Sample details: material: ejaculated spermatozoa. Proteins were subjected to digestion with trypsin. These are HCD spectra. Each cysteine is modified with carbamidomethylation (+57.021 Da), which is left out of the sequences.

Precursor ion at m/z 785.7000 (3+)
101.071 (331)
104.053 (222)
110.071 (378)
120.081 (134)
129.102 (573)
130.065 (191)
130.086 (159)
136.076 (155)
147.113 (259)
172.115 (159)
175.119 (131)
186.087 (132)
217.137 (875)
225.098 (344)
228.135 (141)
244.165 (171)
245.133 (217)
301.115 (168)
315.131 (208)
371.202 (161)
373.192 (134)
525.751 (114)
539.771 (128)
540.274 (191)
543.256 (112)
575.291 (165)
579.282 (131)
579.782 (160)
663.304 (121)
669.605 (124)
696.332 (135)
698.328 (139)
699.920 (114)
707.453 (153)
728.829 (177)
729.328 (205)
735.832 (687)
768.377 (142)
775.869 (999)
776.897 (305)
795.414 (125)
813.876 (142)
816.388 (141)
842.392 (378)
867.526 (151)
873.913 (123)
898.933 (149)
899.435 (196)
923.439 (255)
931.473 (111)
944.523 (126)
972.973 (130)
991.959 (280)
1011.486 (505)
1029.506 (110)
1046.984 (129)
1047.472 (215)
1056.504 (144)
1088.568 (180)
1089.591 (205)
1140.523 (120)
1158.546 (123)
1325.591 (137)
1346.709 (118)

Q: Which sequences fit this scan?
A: MLQGELGGIMGQEPENKGDHSK
Probability correct: 0.90

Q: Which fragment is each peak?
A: 101.071 [Q immonium]; 104.053 [M immonium]; 110.071 [H immonium]; 129.102 [y1-H2O]; 130.086 [y1-NH3]; 147.113 [y1]; 217.137 [a2]; 228.135 [internal LGG]; 245.133 [b2]; 315.131 [internal QGE]; 371.202 [y3]; 373.192 [b3]; 543.256 [y5]; 663.304 [y12 2+]; 728.829 [y13 2+]; 729.328 [y13 2+ isotope]; 768.377 [b8-H2O]; 813.876 [y15 2+]; 842.392 [y16 2+]; 898.933 [y17 2+]; 899.435 [y17 2+ isotope]; 991.959 [y19 2+]; 1011.486 [y9]; 1046.984 [y20-H2O 2+]; 1047.472 [y20-NH3 2+]; 1140.523 [y10]; 1325.591 [y12]